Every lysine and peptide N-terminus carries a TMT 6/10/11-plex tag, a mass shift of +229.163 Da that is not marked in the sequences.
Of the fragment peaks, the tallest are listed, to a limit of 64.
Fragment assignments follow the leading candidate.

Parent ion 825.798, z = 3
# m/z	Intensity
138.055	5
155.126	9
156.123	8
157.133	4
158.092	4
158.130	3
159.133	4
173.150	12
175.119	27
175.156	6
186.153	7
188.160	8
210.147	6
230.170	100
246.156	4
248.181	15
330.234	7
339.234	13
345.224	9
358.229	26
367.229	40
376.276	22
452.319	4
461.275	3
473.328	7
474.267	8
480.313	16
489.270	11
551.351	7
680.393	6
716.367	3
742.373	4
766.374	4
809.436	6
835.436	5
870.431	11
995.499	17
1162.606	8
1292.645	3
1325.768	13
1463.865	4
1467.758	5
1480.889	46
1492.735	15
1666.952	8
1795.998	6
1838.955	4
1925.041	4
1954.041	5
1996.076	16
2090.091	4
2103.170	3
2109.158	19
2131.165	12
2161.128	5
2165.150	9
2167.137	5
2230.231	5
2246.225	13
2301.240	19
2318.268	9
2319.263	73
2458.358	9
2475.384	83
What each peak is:
175.119: y1 +R
246.156: y2 +A
345.224: y3 +V
474.267: y4 +E
766.374: y6 +YE
1480.889: y8 +KK
1666.952: y10 +AD
1795.998: y11 +E
1925.041: y12 +E
1996.076: y13 +A
2109.158: y14 +I
367.229: b1 +H
480.313: b2 +I
551.351: b3 +A
680.393: b4 +E
809.436: b5 +E
995.499: b7 +AD
2131.165: b12
2230.231: b13 +V
158.092: y1-NH3
1463.865: y8-NH3
339.234: a1
452.319: a2
2103.170: a12
2475.384: precursor
230.170: intact tag
Possible peptides:
  HIAEEADKKYEEVAR (very strong, 99%)
Elemental formula: C101[13C]12H182N25[15N]3O33
Theoretical neutral mass: 2474.3738 Da
Intensity explained: 55%
Bonds covered: 11 of 14
Residues the ladder does not order: A6-D7, Y10-E11

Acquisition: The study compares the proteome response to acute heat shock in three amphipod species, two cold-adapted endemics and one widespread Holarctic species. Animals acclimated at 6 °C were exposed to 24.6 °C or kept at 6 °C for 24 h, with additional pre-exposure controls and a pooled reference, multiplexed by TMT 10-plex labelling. Recorded for this sample: organism: Eulimnogammarus verrucosus; material: whole body; mixed conditions: heat shock (24.6 °C, 24 h), control 6 °C before and after exposition, pooled reference. Protein cleavage by trypsin. The instrument was Q Exactive. Where isotope peaks gave a fragment's charge, it was converted to its singly charged m/z.